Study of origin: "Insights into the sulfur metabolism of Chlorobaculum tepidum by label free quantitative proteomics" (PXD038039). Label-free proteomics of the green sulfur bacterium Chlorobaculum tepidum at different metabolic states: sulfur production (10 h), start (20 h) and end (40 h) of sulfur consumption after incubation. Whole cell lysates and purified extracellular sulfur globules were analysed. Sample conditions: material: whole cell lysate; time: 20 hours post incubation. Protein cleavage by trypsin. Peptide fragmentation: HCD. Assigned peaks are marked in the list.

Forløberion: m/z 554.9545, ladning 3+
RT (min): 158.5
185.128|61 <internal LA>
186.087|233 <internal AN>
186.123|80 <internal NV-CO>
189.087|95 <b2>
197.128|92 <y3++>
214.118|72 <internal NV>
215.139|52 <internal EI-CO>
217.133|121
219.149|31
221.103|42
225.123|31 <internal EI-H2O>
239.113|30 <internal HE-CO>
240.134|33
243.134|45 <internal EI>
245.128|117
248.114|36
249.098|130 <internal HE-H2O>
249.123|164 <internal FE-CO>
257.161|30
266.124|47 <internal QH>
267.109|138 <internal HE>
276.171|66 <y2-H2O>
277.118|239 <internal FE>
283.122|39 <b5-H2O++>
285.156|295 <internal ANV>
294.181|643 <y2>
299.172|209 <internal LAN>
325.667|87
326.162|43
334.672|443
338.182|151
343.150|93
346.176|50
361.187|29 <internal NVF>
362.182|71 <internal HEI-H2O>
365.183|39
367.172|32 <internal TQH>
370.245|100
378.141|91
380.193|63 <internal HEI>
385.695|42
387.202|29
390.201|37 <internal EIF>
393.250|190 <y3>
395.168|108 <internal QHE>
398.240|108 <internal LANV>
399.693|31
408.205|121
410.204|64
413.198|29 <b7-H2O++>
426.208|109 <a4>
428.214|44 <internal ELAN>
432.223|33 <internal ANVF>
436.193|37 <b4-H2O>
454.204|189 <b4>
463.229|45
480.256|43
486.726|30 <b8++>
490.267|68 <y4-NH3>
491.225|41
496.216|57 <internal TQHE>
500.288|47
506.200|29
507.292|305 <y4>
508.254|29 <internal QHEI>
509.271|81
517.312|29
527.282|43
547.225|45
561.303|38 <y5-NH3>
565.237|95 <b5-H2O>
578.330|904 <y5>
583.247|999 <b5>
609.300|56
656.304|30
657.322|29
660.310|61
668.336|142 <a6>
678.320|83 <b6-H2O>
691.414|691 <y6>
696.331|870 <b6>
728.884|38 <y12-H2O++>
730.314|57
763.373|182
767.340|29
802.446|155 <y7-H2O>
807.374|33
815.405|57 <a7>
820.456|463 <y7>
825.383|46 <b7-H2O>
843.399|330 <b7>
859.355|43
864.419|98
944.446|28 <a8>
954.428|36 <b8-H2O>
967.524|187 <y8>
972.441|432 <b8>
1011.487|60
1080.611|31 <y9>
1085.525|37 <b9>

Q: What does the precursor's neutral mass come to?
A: Take the m/z, subtract 1.00728, multiply what remains by 3, and you get 1661.842 Da.

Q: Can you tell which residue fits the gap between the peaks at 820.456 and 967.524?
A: The step is 147.068; phenylalanine (F) has residue mass 147.068 and matches it.

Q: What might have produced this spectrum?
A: STQHEIFELANVFK
Probability: 0.99